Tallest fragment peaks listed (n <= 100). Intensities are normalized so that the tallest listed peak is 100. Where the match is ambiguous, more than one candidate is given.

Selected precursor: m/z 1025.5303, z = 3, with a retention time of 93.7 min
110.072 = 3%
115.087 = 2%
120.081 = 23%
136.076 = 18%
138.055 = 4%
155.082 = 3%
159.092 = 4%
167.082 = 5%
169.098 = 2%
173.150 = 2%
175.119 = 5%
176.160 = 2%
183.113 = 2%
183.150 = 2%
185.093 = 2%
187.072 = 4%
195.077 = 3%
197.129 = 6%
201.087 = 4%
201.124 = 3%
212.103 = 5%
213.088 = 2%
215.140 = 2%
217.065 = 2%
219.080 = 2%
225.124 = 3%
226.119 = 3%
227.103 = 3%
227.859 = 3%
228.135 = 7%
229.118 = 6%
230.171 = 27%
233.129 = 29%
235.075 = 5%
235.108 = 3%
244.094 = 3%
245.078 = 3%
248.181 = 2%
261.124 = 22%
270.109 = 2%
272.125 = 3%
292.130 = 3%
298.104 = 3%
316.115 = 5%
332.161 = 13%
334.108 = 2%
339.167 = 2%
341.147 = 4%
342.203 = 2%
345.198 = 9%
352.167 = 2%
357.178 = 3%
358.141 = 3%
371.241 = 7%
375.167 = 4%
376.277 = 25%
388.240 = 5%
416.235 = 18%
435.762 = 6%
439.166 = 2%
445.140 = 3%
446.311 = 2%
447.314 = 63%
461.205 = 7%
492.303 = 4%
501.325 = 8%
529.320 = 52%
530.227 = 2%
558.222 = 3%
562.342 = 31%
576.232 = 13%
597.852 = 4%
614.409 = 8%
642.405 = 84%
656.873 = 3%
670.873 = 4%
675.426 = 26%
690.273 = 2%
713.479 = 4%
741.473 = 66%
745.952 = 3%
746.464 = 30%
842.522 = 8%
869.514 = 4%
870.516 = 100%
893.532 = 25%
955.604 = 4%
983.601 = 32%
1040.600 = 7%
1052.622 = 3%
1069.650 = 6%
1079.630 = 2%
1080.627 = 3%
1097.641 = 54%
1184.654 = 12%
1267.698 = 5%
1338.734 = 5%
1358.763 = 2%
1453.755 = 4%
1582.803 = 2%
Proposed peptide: [+229.1629]-DALLVEINPYAEDAM[+15.9949]SGFFALDAK[+229.1629], 85%; [+229.1629]-DALLVEINPYAEDAM[+15.9949]GSFFALDAK[+229.1629], 10%
These differ by one swap of neighbours.
Modified residues: a TMT 6/10/11-plex tag on the N-terminus, oxidation on M15 and a TMT 6/10/11-plex tag on K24; Calculated mass: 3073.5724 Da; Mass error: -1.1 ppm; Bond coverage: 16 of 23; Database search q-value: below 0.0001; From protein: Succinate--CoA ligase [ADP-forming] subunit beta, mitochondrial (ScsbetaA, Q9VHJ8); Position in protein: 236-259; Observed mass: 3073.569 Da; Order not shown by the fragments: P9-M15, S16-G17
Marked peaks under the best match:
| m/z | ion |
|---|---|
| 870.52 | b6 |
| 642.41 | b4 |
| 741.47 | b5 |
| 447.31 | y2 |
| 1097.64 | b8 |
| 529.32 | b3 |
| 983.60 | b7 |
| 562.34 | y3 |
| 746.46 | y5 |
| 233.13 | internal PY-CO |
| 230.17 | cleaved tag |
| 675.43 | y4 |
| 893.53 | y6 |
| 376.28 | y1 |
| 120.08 | imm. F |
| 261.12 | internal PY |
| 136.08 | imm. Y |
| 416.24 | b2 |
| 332.16 | internal PYA |
| 576.23 | internal PYAED |
| 1184.65 | y9 |
| 345.20 | b1 |
| 501.33 | a3 |
| 842.52 | a6 |
| 614.41 | a4 |
| 461.21 | internal PYAE |
| 1040.60 | y7 |
| 228.14 | internal IN |
| 229.12 | internal VE |
| 1069.65 | a8 |
| 1267.70 | y10-CH4SO |
| 316.12 | internal AED |
| 388.24 | a2 |
| 212.10 | internal NP |
| 1338.73 | y11-CH4SO |
| 235.08 | internal M[+15.9949]S |
| 375.17 | internal NPY |
| 1453.76 | y12-CH4SO |
| 955.60 | a7 |
| 201.09 | internal AE |
| 713.48 | a5 |
| 187.07 | internal DA |
| 245.08 | internal ED |
| 292.13 | internal SGF |
| 1080.63 | b8-NH3 |
| 201.12 | internal VE-CO |
| 298.10 | internal AED-H2O |
| 235.11 | internal YA |
| 357.18 | internal EIN |
| 334.11 | internal DAM[+15.9949] |
| 339.17 | internal EIN-H2O |
| 217.07 | internal M[+15.9949]S-H2O |
| 1079.63 | b8-H2O |
| 352.17 | internal GFF |
| 219.08 | internal AM[+15.9949] |
| 342.20 | internal LVE |
| 1582.80 | y13-CH4SO |
| 439.17 | internal M[+15.9949]SGF |

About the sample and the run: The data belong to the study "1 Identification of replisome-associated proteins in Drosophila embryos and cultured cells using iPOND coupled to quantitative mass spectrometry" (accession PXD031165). The sample originates from Drosophila melanogaster. Recorded for this sample: extract: iPOND streptavidin pull-down of EdU-labelled nascent chromatin; multiplexed conditions: EdU pulse and thymidine chase replicates. For digestion, trypsin was used. Fragment ions were generated by HCD.